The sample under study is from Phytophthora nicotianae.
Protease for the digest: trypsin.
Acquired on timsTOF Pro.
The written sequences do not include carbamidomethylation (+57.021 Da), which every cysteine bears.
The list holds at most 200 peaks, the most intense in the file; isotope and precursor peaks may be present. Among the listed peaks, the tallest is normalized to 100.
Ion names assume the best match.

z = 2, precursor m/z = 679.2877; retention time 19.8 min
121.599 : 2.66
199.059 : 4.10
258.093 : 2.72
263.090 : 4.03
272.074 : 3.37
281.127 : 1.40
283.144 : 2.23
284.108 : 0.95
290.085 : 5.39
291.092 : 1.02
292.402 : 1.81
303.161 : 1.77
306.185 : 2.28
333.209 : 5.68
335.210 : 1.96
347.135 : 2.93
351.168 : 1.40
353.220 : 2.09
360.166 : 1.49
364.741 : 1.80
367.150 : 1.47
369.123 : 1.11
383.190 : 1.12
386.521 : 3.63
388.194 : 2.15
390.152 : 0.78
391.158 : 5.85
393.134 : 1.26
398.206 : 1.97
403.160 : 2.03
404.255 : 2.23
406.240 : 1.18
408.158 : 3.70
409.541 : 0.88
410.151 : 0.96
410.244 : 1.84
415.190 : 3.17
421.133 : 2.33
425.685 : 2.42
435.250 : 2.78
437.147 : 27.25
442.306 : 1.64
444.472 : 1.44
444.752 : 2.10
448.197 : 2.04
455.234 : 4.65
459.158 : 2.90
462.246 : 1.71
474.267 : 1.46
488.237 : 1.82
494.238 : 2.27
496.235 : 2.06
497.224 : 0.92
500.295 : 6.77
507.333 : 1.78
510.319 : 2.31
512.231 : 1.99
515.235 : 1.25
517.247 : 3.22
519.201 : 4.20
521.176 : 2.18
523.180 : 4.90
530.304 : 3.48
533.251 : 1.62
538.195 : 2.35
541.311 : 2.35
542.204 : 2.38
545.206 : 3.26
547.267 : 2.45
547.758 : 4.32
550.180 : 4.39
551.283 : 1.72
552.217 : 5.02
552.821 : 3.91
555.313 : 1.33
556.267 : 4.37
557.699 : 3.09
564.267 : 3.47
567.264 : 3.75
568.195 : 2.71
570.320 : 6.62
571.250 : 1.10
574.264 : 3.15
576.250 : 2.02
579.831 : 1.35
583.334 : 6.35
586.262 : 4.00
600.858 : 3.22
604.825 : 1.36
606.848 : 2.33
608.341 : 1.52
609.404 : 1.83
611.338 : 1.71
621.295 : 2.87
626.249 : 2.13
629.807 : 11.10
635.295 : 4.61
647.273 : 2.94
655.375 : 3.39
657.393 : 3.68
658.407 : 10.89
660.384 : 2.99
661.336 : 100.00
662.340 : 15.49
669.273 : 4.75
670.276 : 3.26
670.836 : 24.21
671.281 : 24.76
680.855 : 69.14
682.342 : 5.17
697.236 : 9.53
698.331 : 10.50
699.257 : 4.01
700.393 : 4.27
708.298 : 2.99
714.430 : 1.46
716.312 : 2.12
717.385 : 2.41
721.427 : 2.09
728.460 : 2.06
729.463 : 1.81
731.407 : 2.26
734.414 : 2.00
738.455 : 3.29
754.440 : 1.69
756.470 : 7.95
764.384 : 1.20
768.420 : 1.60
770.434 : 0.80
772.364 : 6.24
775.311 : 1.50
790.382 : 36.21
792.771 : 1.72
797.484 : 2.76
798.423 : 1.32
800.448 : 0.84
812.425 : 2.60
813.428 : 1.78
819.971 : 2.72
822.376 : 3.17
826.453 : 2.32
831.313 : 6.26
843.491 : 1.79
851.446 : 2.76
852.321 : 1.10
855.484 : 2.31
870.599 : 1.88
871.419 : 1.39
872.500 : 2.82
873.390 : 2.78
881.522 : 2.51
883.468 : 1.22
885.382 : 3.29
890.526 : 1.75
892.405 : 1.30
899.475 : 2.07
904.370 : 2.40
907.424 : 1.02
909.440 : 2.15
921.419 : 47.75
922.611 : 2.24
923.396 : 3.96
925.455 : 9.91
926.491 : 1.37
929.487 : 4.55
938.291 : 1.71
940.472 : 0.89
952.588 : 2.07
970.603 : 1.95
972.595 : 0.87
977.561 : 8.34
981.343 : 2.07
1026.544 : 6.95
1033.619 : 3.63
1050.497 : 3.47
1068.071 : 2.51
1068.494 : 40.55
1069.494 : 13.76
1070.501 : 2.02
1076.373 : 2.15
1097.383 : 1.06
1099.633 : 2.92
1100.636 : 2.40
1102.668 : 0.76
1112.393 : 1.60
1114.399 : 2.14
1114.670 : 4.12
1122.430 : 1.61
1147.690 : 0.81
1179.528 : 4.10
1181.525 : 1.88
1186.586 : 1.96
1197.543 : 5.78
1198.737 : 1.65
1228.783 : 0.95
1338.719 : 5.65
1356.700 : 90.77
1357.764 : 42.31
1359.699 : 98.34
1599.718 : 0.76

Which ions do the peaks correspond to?
  333.21 y3 +SVK
  404.26 y4 +A
  661.34 y6 +PC
  790.38 y7 +E
  921.42 y8 +M
  1068.49 y9 +F
  1197.54 y10 +E
  290.09 b2 +CE
  437.15 b3 +F
  568.20 b4 +M
  697.24 b5 +E
  1112.39 b9
  547.27 y5-NH3
  772.36 y7-H2O
  1050.50 y9-H2O
  1179.53 y10-H2O
  272.07 b2-H2O
  550.18 b4-H2O
  390.15 EFM-H2O internal
  408.16 EFM internal
  515.24 PCASV internal
  662.34 y6 13C
  1069.49 y9 13C
  1070.50 y9 13C2

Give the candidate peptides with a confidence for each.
{"CEFMEPCASVK": "confident, 99%"}